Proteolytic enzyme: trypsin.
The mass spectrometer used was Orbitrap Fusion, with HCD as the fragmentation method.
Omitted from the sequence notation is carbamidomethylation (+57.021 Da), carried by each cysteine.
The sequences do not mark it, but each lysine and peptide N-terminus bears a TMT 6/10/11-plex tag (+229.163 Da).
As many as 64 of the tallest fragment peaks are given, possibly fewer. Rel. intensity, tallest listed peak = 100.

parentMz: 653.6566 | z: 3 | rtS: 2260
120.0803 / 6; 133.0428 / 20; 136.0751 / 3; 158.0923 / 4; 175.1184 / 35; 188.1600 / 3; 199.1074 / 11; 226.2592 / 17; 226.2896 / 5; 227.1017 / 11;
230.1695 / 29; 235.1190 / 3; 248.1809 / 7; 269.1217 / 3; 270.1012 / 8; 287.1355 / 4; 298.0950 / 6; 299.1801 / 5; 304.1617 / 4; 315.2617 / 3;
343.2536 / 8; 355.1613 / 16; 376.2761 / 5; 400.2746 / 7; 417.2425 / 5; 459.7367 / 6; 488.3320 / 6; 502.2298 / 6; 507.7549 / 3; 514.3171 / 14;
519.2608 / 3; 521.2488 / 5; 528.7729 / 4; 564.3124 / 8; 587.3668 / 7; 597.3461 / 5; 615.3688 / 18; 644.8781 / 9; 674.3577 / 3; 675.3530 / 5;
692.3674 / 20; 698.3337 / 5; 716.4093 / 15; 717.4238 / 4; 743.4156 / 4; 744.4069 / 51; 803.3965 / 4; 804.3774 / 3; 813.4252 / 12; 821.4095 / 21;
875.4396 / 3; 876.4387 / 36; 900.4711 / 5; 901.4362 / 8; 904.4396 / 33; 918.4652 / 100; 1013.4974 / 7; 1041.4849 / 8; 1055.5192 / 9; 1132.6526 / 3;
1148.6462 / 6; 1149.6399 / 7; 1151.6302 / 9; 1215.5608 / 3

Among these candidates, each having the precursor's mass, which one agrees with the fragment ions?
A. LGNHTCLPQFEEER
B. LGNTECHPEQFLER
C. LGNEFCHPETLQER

B

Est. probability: 99%
Peak labels: 120.08 -> F immonium, 133.04 -> C(cam) immonium, 158.09 -> y1-NH3, 175.12 -> y1, 199.11 -> internal-PE-CO, 227.10 -> internal-PE, 230.17 -> tag ion, 235.12 -> internal-HP, 270.10 -> internal-CH-CO, 287.14 -> y2-NH3, 298.10 -> internal-CH, 304.16 -> y2, 315.26 -> a1, 343.25 -> b1, 355.16 -> internal-PEQ, 400.27 -> b2, 417.24 -> y3, 459.74 -> y7++, 502.23 -> internal-PEQF, 514.32 -> b3, 519.26 -> y8-H2O++, 521.25 -> b7++, 564.31 -> y4, 587.37 -> a4, 597.35 -> b4-H2O, 615.37 -> b4, 674.36 -> y5-H2O, 675.35 -> y5-NH3, 692.37 -> y5, 698.33 -> b10++, 716.41 -> a5, 744.41 -> b5, 803.40 -> y6-H2O, 804.38 -> y6-NH3, 821.41 -> y6, 876.44 -> a6, 900.47 -> y7-H2O, 901.44 -> y7-NH3, 904.44 -> b6, 918.47 -> y7, 1013.50 -> a7, 1041.48 -> b7, 1055.52 -> y8, 1215.56 -> y9